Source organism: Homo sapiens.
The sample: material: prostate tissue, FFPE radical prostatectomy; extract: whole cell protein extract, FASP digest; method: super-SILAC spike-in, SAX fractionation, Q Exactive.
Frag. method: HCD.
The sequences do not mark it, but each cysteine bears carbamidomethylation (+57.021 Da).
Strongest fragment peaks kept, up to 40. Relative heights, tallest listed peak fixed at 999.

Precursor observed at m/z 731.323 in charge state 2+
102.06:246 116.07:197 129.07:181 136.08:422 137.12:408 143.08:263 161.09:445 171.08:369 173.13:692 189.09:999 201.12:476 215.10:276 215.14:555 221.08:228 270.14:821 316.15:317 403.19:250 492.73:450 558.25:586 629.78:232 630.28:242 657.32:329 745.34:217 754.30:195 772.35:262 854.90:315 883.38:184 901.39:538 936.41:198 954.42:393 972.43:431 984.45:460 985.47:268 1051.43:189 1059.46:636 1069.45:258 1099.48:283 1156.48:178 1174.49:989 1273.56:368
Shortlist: {"STVDSAEDVHSLDS": "99%"}
Elemental formula: C58H92N16O28 | Matched intensity: 64% | Protein: Protein HID1 (HID1, Q8IV36) | Position in protein: 166-179 | Precursor neutral mass: 1460.631 Da
What each peak is: Imm-E 102.06; a2 161.09; b2-H2O 171.08; internal TV-CO 173.13; b2 189.09; internal TV 201.12; internal VD 215.10; y2 221.08; b3-H2O 270.14; y3-H2O 316.15; y5 558.25; y6 657.32; y7 772.35; y8-H2O 883.38; y8 901.39; y9-H2O 954.42; y9 972.43; y10 1059.46; y11-H2O 1156.48; y11 1174.49; y12 1273.56